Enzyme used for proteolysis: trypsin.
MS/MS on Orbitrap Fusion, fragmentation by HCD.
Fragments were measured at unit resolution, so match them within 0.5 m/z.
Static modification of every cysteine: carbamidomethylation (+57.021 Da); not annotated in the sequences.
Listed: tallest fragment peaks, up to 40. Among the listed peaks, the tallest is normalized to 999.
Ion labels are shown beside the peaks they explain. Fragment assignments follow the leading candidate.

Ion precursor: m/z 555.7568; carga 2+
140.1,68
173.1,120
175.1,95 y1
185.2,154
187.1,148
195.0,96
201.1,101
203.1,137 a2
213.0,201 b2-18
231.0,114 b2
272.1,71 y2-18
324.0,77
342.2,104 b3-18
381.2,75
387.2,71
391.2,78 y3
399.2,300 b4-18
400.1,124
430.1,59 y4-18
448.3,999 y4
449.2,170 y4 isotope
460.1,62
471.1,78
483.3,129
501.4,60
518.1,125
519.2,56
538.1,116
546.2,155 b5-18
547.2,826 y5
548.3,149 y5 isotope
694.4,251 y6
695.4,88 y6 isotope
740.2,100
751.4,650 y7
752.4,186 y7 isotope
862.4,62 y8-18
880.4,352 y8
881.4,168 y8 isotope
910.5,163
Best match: ETEGFVGTDR [near certain]
Calculated mass: 1109.4989 Da
Error: +0.1 ppm
Cleavages seen: 7 of 9